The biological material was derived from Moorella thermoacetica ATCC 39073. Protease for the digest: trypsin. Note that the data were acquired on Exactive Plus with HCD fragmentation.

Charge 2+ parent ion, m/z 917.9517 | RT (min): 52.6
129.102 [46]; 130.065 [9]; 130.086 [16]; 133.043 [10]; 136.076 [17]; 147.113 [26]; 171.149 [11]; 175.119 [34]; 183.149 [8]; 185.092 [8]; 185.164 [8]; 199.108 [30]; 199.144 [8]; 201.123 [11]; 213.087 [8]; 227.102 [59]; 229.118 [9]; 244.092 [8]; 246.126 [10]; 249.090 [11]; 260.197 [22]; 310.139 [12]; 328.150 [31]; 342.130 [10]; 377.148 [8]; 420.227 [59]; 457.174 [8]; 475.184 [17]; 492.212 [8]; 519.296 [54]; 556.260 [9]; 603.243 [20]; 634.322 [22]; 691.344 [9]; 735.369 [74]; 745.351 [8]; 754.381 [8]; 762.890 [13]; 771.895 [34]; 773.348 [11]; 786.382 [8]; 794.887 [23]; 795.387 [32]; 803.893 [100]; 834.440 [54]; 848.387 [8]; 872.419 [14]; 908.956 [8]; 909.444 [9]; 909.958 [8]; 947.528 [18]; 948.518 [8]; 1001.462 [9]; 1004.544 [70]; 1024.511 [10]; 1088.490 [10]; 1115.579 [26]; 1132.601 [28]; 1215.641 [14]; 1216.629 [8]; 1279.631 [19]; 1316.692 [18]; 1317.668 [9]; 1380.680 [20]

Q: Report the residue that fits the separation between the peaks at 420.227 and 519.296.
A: The peaks are 99.069 apart, matching valine (V) with residue mass 99.068.

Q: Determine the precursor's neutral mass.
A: Computed: 1833.889 Da. Method: (m/z − 1.00728) × 2.

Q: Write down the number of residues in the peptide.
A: It contains 16 residues.

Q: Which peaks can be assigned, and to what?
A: 147.113 y1+ +K, 260.197 y2+ +L, 420.227 y3+ +C[Carbamidomethyl], 519.296 y4+ +V, 634.322 y5+ +D, 735.369 y6+ +T, 834.440 y7+ +V, 947.528 y8+ +L, 1004.544 y9+ +G, 1132.601 y10+ +Q, 1279.631 y11+ +M[Oxidation], 1380.680 y12+ +T, 803.893 y14++ +PE, 229.118 b2+ +LD, 556.260 b5+ +PET, 1001.462 b9+, 129.102 y1-H2O+, 130.086 y1-NH3+, 1115.579 y10-NH3+, 1215.641 y11-CH4SO+, 1316.692 y12-CH4SO+, 771.895 y14-CH4SO++, 794.887 y14-H2O++, 795.387 y14-NH3++, 201.123 a2+, 909.444 precursor-NH3++, 185.092 int DP-CO, 199.108 int PE-CO, 213.087 int DP, 227.102 int PE, 249.090 int TM[Oxidation], 310.139 int PET-H2O, 328.150 int PET, 342.130 int DPE, 377.148 int TM[Oxidation]Q, 475.184 int PETM[Oxidation], 603.243 int PETM[Oxidation]Q, 133.043 Imm-C(cam)

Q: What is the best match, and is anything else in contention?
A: {"LDPETM[Oxidation]QGLVTDVC[Carbamidomethyl]LK": 0.99}

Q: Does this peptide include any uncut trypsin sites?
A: It has none.